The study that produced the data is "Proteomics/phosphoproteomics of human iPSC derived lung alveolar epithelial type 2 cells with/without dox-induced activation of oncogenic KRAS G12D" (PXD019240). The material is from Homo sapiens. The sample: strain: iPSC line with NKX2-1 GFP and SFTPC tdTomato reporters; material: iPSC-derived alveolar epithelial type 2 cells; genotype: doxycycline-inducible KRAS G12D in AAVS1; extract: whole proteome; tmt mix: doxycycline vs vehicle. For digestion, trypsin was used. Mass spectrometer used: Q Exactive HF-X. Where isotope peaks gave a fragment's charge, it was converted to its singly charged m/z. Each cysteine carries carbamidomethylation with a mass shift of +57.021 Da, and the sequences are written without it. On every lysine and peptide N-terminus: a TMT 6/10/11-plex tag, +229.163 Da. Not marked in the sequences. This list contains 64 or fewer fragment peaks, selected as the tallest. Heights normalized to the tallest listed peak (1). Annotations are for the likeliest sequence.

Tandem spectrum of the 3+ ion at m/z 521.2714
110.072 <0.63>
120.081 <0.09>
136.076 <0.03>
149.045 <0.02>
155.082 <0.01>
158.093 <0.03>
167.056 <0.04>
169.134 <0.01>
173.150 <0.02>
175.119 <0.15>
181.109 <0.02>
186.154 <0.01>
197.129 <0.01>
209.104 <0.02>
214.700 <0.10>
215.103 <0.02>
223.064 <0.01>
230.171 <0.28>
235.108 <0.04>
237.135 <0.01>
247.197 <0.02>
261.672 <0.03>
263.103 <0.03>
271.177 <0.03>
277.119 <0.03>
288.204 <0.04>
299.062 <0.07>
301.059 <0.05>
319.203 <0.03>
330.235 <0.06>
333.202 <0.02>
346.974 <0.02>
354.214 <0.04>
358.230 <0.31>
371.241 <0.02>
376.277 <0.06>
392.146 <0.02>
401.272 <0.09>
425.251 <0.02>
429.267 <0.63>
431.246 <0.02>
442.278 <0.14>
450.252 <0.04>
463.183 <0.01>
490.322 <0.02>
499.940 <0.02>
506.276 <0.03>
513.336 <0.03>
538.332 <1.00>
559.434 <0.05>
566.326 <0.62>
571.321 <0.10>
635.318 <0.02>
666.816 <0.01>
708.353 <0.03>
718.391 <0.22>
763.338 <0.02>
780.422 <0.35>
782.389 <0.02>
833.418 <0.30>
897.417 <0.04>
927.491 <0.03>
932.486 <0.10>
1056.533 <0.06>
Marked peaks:
m/z 175.119: y1
m/z 288.204: y2
m/z 506.276: y4
m/z 635.318: y5
m/z 782.389: y6
m/z 897.417: y7
m/z 358.230: b1
m/z 429.267: b2
m/z 566.326: b3
m/z 333.202: b4 2+
m/z 780.422: b5
m/z 927.491: b6
m/z 1056.533: b7
m/z 158.093: y1-NH3
m/z 271.177: y2-NH3
m/z 371.241: y3-CH4SO
m/z 442.278: y4-CH4SO
m/z 571.321: y5-CH4SO
m/z 718.391: y6-CH4SO
m/z 833.418: y7-CH4SO
m/z 932.486: y8-CH4SO
m/z 330.235: a1
m/z 401.272: a2
m/z 538.332: a3
m/z 499.940: precursor-CH4SO 3+
m/z 181.109: internal AH-CO
m/z 209.104: internal AH
m/z 215.103: internal VD
m/z 235.108: internal DF-CO
m/z 237.135: internal HV
m/z 263.103: internal DF
m/z 277.119: internal FE
m/z 392.146: internal DFE
m/z 463.183: internal DFEA
m/z 110.072: imm H
m/z 120.081: imm F
m/z 230.171: whole tag
Assignment: QAHVDFEAM[+15.9949]LR
Confidence: 99%
Mods: oxidation on M9
Theoretical neutral mass: 1560.7922 Da
Mass error: +0.1 ppm
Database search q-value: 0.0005
Protein: Splicing factor YJU2 (YJU2, Q9BW85)
Organism: Homo sapiens
Residues the ladder does not order: A8-M9